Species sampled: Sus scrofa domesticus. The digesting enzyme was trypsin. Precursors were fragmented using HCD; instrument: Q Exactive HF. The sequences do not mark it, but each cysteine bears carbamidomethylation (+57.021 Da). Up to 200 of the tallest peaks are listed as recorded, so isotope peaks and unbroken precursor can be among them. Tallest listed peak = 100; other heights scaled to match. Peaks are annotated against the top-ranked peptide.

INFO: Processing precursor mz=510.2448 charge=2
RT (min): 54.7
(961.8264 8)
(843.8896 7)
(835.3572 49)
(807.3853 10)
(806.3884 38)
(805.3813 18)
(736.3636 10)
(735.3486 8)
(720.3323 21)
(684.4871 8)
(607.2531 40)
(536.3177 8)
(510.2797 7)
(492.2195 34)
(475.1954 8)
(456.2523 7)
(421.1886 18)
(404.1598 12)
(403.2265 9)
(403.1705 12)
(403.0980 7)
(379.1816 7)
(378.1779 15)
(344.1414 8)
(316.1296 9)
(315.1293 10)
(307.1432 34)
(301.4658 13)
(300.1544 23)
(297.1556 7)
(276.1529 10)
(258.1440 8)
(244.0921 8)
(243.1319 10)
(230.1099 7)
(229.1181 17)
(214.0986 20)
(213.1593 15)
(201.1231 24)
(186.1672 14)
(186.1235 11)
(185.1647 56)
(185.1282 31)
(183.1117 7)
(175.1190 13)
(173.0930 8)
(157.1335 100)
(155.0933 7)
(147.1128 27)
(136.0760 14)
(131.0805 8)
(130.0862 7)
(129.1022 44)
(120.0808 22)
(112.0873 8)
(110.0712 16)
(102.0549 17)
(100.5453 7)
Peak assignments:
m/z 129.1022: y1-18
m/z 130.0862: y1-17
m/z 147.1128: y1
m/z 157.1335: a2
m/z 185.1282: b2
m/z 201.1231: LD-28 internal
m/z 229.1181: LD internal
m/z 300.1544: b3
m/z 307.1432: y2
m/z 404.1598: y3-17
m/z 421.1886: y3
m/z 475.1954: y4-17
m/z 492.2195: y4
m/z 607.2531: y5
m/z 720.3323: y6
m/z 835.3572: y7
Top hit: ALDLDANCK
Chance of being right: 99%
Runners-up: none
Matched intensity: 49%; Bonds covered: 7 of 8; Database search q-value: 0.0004; Protein match: Stress-induced-phosphoprotein 1 (STIP1, A0A0B8RZ32); Species: Sus scrofa; Neutral mass: 1018.475 Da; Order not fixed by the main ion series: A1-L2